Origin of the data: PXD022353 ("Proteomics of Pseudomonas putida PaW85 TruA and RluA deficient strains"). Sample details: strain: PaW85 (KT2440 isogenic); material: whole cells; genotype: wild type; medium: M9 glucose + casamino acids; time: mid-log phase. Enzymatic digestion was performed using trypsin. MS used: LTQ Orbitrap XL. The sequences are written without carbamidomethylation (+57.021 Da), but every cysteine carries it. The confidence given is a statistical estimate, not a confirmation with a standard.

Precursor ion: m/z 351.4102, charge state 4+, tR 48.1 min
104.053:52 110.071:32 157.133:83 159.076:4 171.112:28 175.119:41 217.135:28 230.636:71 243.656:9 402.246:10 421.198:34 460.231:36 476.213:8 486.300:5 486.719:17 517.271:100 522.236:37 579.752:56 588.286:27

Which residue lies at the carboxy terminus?
Arginine [R].

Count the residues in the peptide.
Residue count: 11.

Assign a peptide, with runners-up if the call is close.
MIDAMHEDERR
Chance of being right: 99%

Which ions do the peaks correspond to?
230.636: y3++, 579.752: y9++, 104.053: imm(M), 175.119: y1, 522.236: y8++, 421.198: y6++, 110.071: imm(H), 217.135: a2, 486.719: y7++

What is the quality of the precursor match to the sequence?
Calculation gives m/z 351.4105, hence an error of -0.9 ppm.